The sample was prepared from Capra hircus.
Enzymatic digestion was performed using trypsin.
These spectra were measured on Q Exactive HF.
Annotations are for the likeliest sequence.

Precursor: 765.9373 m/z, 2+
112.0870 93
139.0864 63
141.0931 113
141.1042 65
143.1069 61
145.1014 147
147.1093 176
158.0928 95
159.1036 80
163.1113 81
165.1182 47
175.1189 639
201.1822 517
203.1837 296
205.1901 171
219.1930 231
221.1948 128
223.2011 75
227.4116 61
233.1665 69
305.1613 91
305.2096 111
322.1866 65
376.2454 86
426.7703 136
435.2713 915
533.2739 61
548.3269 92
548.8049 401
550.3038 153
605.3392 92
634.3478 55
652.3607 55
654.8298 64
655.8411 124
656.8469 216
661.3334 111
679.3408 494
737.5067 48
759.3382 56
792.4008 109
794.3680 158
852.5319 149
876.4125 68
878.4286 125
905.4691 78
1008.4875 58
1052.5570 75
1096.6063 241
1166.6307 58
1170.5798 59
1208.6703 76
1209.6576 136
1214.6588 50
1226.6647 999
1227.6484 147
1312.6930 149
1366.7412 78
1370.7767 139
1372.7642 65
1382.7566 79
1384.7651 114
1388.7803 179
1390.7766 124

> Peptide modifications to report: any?
Yes. Mods: an iTRAQ 8-plex tag on the N-terminus and an iTRAQ 8-plex tag on K1.

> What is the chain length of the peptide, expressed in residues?
The peptide has 7 residues.

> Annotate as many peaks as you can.
R-17 immonium (112.0870); y1-17 (158.0928); y1 (175.1189); y2-17 (305.1613); tag ion (305.2096); y2 (322.1866); y3 (435.2713); y4-17 (533.2739); b4^2 (548.8049); y4 (550.3038); b5^2 (605.3392); y5-18 (661.3334); y5 (679.3408); b1 (737.5067); y6 (794.3680); b2 (852.5319); b4 (1096.6063)

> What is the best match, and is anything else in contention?
[iTRAQ8plex]-K[iTRAQ8plex]DEDLFR
Confidence in the match: high

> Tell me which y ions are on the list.
y1, y2, y3, y4, y5 and y6.

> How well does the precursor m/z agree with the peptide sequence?
Since the calculated m/z is 765.9404, the error works out to -4.1 ppm.

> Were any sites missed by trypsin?
1 (after K1).

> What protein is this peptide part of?
Barrier-to-autointegration factor (BANF1, A0A452FN70), residues 54 to 60 (other genes whose proteins hold it: 3).